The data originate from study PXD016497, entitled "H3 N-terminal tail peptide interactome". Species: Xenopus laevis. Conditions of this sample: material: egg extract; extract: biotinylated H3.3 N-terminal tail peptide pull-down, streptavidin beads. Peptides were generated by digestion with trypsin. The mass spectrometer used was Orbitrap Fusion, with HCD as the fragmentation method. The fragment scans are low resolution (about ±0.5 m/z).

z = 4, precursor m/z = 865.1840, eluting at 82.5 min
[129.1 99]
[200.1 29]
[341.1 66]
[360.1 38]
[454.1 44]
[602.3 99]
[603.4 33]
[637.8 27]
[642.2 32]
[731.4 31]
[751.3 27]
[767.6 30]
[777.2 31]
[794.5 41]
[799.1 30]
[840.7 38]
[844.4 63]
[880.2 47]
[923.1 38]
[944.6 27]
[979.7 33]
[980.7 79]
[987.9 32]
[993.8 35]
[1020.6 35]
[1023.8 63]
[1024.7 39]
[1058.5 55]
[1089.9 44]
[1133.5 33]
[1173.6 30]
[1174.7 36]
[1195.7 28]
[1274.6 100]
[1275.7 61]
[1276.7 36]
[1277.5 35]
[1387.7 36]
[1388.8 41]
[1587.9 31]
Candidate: KAPGFGGFGSSGGSSMSNSAVSLITDTIIEPEKTK, fairly confident
Monoisotopic mass: 3456.7083 Da; Explained intensity: 53%; Cleavages seen: 12 of 34; Residues the ladder does not order: K1-A2, P3-M16, S17-N18, S19-V21, T27-I28, P31-K35
Peak annotations: 129.1 y1-H2O | 200.1 b2 | 602.3 y5 | 603.4 y5 isotope | 637.8 y11 2+ | 731.4 y6 | 751.3 y13 2+ | 794.5 y14 2+ | 844.4 y7 | 923.1 y17 2+ | 979.7 b22 2+ or y18 2+ | 1023.8 y19 2+ | 1058.5 y9 | 1173.6 y10 | 1195.7 y23-H2O 2+ | 1274.6 y11 | 1275.7 y11 isotope | 1387.7 y12 | 1587.9 y14